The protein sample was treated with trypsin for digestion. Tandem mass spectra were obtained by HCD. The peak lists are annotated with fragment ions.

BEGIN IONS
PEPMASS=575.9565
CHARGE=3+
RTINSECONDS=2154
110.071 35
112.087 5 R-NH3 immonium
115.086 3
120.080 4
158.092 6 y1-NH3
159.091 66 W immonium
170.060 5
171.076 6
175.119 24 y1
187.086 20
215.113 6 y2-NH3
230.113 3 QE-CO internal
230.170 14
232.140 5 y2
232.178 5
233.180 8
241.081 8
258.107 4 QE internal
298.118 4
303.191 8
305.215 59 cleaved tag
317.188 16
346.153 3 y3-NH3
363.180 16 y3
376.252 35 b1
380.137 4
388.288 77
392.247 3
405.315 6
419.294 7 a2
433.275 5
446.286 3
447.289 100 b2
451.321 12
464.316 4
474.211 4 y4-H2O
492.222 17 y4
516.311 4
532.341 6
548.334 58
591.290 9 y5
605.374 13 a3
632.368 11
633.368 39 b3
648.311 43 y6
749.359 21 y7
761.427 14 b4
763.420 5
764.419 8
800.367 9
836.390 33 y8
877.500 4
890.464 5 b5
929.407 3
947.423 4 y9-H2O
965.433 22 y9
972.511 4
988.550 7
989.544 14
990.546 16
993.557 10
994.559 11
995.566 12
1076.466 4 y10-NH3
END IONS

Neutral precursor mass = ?
A neutral mass of 1724.848 Da follows from (m/z − 1.00728) × 3.

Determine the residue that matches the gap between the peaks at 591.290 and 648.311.
Peak-to-peak difference 57.021; matches glycine (G), residue mass 57.021.

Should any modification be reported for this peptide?
Yes. What should be reported: a TMTpro tag on the N-terminus.

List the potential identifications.
(+304.21)-AAWQESTGVEMGR
Estimated probability: 0.99

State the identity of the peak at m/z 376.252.
The peak at m/z 376.252 is the ion b1, which here means the first residue (A), charge 1+.

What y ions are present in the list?
y1, y2, y3, y4, y5, y6, y7, y8 and y9.

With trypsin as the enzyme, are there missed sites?
No.

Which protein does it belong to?
Insulin receptor substrate 1 (IRS1, P35568), residues 952 to 964.